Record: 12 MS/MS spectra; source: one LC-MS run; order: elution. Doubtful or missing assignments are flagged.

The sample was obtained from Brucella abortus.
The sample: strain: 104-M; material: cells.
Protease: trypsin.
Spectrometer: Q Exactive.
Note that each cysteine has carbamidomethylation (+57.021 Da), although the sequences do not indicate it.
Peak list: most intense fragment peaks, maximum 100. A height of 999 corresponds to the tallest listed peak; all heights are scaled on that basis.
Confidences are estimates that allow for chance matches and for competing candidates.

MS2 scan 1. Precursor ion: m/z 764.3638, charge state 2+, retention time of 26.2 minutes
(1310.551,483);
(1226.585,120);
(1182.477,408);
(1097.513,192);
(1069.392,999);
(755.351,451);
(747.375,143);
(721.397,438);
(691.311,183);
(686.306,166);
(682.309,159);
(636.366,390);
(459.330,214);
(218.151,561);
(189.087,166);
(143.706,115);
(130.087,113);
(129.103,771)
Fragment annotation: 218.15: y2 | 459.33: y4 | 1097.51: y10 | 189.09: b2 | 1069.39: b10 | 1182.48: b11 | 691.31: b13++ | 129.10: y1-H2O | 130.09: y1-NH3 | 682.31: b13-H2O++ | 755.35: precursor-H2O++
Best candidate: TSLEGEDAEDIKAK and a sodium ion in place of a proton (+21.982 Da), position not fixed by the fragments [0.40]; none of these [0.60]

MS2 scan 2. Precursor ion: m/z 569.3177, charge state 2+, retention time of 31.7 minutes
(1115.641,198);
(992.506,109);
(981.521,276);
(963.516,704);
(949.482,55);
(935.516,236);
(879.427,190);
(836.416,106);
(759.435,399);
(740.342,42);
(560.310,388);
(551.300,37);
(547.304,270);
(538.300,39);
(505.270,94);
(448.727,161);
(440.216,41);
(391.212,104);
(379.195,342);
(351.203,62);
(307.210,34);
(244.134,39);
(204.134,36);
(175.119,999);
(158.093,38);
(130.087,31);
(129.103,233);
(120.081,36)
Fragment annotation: 175.12: y1 | 759.44: y7 | 448.73: y8++ | 505.27: y9++ | 379.20: b3 | 963.52: b9 | 158.09: y1-NH3 | 879.43: y8-NH3 | 440.22: y8-NH3++ | 992.51: y9-NH3 | 351.20: a3 | 935.52: a9 | 560.31: precursor-H2O++
Best candidate: KLDVVGTVER with a sodium ion in place of a proton (+21.982 Da) (unlocalised) [0.35]; none of these [0.65]

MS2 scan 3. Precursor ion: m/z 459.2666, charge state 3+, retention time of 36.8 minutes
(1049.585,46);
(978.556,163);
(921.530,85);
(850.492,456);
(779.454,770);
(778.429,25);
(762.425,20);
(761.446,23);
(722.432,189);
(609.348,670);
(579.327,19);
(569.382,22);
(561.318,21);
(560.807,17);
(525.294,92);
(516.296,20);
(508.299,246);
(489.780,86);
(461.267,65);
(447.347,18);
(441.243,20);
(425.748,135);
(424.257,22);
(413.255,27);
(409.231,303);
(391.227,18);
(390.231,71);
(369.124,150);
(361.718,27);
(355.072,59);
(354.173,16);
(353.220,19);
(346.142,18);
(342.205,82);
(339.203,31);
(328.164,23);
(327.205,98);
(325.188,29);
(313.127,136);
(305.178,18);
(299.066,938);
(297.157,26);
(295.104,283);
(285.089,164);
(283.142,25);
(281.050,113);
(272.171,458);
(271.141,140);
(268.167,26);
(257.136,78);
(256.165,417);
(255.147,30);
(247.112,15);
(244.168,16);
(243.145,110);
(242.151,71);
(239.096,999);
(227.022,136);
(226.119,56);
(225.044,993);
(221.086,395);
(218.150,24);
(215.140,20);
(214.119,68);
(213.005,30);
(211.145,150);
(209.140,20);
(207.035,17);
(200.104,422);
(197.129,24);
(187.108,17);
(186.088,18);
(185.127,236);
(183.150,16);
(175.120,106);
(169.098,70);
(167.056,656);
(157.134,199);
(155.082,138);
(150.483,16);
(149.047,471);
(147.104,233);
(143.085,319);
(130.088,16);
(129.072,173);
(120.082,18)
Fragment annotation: 175.12: y1 | 272.17: y2 | 409.23: y3 | 508.30: y4 | 609.35: y5 | 305.18: y5++ | 722.43: y6 | 361.72: y6++ | 779.45: y7 | 390.23: y7++ | 850.49: y8 | 425.75: y8++ | 921.53: y9 | 461.27: y9++ | 978.56: y10 | 489.78: y10++ | 1049.59: y11 | 525.29: y11++ | 560.81: y12++ | 256.17: b3 | 327.21: b4 | 255.15: y2-NH3 | 761.45: y7-H2O | 762.43: y7-NH3 | 516.30: y11-H2O++ | 579.33: b8-H2O | 200.10: int AAG | 242.15: int AGL | 271.14: int AAGA
Best candidate: AALAAGAAGLTVHPR [0.99]
PTMs: none | Source protein: Pyridoxine 5'-phosphate synthase (pdxJ, Q57CC2)

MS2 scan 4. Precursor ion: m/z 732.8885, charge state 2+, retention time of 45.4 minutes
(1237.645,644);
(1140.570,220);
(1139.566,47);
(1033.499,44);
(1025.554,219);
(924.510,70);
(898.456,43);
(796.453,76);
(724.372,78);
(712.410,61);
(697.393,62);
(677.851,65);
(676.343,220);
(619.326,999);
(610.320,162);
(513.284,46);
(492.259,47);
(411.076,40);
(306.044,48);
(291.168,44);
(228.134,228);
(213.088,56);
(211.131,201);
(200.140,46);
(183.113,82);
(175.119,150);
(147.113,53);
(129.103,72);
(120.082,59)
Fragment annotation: none made
Best candidate: no confident match

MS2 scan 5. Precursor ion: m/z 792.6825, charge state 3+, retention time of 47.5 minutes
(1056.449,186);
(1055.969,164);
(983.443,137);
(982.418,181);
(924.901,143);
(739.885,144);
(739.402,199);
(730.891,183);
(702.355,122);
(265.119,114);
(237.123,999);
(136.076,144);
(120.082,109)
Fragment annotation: 924.90: y16++ | 982.42: y17++ | 1055.97: y18++ | 265.12: b2 | 237.12: a2 | 120.08: imm F | 136.08: imm Y
Best candidate: TYFDTDTGDHTHFYIAEEGR selected as M+1 [0.60]; none of these [0.40]

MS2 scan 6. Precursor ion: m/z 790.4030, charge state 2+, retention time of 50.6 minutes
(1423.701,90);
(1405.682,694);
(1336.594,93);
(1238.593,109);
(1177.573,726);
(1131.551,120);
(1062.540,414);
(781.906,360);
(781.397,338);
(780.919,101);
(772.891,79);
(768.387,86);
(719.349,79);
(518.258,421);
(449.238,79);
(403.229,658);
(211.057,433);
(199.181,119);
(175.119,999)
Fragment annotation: 175.12: y1 | 403.23: y3 | 518.26: y4 | 449.24: b4 | 1062.54: b10 | 1177.57: b11 | 1405.68: b13 | 1336.59: y12-NH3 | 199.18: a2 | 781.40: precursor-H2O++ | 781.91: precursor-H2O++ isotope
Best candidate: LIAEGLVTQDDIDR + a sodium ion in place of a proton (+21.982 Da) (site open) [0.35]; none of these [0.65]

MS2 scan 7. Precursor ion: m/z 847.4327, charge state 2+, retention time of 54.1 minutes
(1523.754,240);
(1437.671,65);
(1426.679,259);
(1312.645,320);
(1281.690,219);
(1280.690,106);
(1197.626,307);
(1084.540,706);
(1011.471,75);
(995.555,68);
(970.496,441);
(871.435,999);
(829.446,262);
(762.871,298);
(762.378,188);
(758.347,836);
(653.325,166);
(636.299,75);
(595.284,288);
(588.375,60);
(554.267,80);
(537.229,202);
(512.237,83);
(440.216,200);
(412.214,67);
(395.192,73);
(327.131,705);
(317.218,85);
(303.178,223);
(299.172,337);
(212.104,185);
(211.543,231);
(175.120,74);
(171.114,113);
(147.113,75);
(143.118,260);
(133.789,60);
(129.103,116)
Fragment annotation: 175.12: y1 | 303.18: y2 | 595.28: y4 | 758.35: y5 | 871.44: y6 | 970.50: y7 | 1084.54: y8 | 1197.63: y9 | 1312.65: y10 | 1426.68: y11 | 1523.75: y12 | 762.38: y12++ | 171.11: b2 | 143.12: a2 | 212.10: int PN | 327.13: int YY | 440.22: int IYY | 653.33: int PNDLNV
Best candidate: AVPNDLNVIYYEQR [0.99]
PTMs: none | Source protein: Oxidoreductase, FMN-binding (BruAb2_0331, Q579C2)

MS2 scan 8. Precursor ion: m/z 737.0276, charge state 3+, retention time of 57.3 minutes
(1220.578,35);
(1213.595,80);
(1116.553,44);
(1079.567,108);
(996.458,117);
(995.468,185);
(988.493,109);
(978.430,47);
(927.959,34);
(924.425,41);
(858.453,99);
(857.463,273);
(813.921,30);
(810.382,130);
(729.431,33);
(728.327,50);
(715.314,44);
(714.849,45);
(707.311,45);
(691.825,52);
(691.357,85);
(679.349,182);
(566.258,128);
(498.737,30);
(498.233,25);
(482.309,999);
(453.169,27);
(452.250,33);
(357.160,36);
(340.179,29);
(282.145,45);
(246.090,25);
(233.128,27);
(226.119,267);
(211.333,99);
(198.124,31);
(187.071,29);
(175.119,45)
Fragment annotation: 175.12: y1 | 482.31: y4 | 857.46: y7 | 988.49: y8 | 1116.55: y9 | 1213.60: y10 | 453.17: b4 | 566.26: b5 | 679.35: b6 | 340.18: b6++ | 810.38: b7 | 924.43: b8 | 995.47: b9 | 498.23: b9++ | 1220.58: b11 | 978.43: b9-NH3 | 187.07: int GE | 198.12: int PQ-CO | 226.12: int PQ | 246.09: int MN | 357.16: int PQM | 498.74: b9++ isotope
Best candidate: HGEEILMNAPQMPYDPPLR selected as M+1 [0.99]
PTMs: none | Source protein: tRNA threonylcarbamoyladenosine biosynthesis protein TsaE (BruAb1_2075, Q57AG0)

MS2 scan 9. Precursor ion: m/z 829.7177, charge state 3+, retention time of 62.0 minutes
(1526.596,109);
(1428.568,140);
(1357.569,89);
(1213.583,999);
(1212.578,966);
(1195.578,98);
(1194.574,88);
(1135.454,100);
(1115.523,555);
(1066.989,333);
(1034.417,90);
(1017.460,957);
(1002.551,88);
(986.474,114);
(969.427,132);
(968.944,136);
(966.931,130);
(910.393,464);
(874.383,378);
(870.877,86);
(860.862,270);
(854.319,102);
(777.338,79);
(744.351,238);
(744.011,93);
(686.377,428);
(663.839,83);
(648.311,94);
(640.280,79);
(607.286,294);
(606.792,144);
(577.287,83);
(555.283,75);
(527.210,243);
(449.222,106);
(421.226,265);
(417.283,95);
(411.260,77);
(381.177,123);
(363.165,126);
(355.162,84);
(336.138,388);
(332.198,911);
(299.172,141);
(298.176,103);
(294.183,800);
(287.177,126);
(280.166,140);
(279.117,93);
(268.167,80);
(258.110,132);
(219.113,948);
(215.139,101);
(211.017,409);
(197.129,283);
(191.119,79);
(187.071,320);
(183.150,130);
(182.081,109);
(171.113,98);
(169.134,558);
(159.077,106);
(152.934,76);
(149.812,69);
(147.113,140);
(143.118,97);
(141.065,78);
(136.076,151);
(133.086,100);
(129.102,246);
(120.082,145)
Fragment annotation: 147.11: y1 | 294.18: y2 | 640.28: y5 | 777.34: y6 | 874.38: y7 | 1034.42: y8 | 1135.45: y9 | 860.86: y14++ | 910.39: y15++ | 966.93: y16++ | 1017.46: y17++ | 1066.99: y18++ | 1115.52: y19++ | 744.01: y19+++ | 187.07: b2 | 258.11: b3 | 355.16: b4 | 555.28: b6 | 129.10: y1-H2O | 159.08: a2 | 268.17: int APV | 280.17: int PVT-H2O | 298.18: int PVT | 411.26: int PVTI | 120.08: imm F | 136.08: imm Y | 744.35: y19+++ isotope
Best candidate: ADAPVTIVEYASLTCPHCADFK with a sodium ion in place of a proton (+21.982 Da); the site is not settled [0.90]
Source protein: Twin-arginine translocation signal domain protein (BruAb1_0518, Q57EM5)

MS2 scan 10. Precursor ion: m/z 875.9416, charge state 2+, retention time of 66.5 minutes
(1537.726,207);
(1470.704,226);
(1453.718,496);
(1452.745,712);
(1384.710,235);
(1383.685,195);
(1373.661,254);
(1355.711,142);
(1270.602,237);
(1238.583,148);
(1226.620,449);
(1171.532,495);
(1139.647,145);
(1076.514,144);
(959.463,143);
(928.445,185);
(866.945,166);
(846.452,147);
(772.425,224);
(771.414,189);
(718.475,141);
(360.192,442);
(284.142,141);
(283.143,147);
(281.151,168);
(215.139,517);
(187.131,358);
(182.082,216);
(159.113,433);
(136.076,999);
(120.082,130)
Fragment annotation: 182.08: y1 | 281.15: y2 | 1226.62: y10 | 1373.66: y11 | 215.14: b2 | 959.46: b7 | 1171.53: b9 | 1270.60: b10 | 1383.69: b11 | 1470.70: b12 | 360.19: b3-H2O | 1453.72: b12-NH3 | 866.95: precursor-H2O++ | 120.08: imm F | 136.08: imm Y
Best candidate: ITYFYDRPDVLSVY [0.99]
PTMs: none | Source protein: Aminopeptidase N (pepN, Q57EC3)

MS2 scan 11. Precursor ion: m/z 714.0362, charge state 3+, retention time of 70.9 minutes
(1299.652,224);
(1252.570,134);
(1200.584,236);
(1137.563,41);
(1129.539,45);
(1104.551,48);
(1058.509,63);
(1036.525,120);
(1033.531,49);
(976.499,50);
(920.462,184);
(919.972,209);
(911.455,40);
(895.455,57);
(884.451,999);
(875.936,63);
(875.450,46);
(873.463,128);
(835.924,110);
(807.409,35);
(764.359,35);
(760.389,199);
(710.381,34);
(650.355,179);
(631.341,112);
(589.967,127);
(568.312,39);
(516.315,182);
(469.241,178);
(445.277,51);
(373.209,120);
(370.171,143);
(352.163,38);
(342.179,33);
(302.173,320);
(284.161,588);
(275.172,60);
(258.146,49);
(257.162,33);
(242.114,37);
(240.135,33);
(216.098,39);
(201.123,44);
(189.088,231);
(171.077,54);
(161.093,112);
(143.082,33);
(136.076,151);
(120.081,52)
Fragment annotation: none made
Best candidate: not identified

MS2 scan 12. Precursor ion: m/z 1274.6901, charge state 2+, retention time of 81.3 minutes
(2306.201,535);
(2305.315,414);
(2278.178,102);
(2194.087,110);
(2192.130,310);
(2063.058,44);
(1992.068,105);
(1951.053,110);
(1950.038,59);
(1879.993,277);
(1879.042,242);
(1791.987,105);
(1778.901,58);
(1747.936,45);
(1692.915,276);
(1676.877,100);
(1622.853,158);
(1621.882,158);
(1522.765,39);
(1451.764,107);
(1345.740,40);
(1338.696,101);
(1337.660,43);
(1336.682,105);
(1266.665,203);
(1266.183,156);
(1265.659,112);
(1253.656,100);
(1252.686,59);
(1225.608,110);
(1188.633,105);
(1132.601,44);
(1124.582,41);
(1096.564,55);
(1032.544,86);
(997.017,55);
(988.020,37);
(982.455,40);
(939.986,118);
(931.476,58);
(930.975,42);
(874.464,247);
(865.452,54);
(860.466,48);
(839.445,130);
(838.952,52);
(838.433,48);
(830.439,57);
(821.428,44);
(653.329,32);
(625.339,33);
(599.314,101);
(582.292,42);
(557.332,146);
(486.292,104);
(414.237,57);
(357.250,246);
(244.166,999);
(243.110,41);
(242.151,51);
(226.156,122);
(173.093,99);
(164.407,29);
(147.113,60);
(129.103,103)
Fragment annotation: 147.11: y1 | 244.17: y2 | 357.25: y3 | 486.29: y4 | 557.33: y5 | 1124.58: y10 | 1225.61: y11 | 1338.70: y12 | 1451.76: y13 | 1621.88: y15 | 1692.92: y16 | 1791.99: y17 | 1879.04: y18 | 1950.04: y19 | 1188.63: y23++ | 173.09: b2 | 414.24: b4 | 599.31: b6 | 1676.88: b17 | 1747.94: b18 | 1992.07: b20 | 2063.06: b21 | 2192.13: b22 | 129.10: y1-H2O | 226.16: y2-H2O | 582.29: b6-NH3 | 653.33: b7-NH3 | 838.43: b9-H2O | 1265.66: precursor-H2O++ | 1266.18: precursor-NH3++ | 242.15: int LQ | 243.11: int QN | 1951.05: y19 isotope
Best candidate: TALQNAASVAGLLITTEAMIAELPK and a sodium ion in place of a proton (+21.982 Da), position not fixed by the fragments [0.90]
Source protein: Chaperonin GroEL (groEL, P0CB35)